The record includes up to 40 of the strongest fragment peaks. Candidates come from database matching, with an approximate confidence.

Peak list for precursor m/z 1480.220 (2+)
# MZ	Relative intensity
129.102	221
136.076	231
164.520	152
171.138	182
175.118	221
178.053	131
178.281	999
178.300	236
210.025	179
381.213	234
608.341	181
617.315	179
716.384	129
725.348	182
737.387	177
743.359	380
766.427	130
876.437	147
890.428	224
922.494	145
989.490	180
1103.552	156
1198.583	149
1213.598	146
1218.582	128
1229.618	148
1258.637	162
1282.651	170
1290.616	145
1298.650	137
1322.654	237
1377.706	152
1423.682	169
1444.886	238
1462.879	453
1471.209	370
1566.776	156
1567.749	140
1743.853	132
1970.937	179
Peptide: unidentified
Observed mass: 2958.425 Da

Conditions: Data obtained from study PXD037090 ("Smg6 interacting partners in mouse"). The origin of the sample is Mus musculus. Experimental condition: material: chromatoid body from testis; genotype: control (Smg6 floxed, Ngn3-Cre negative); extract: DDX4 immunoprecipitation (chromatoid body isolation). enzyme=trypsin. Measured on LTQ Orbitrap Elite (HCD).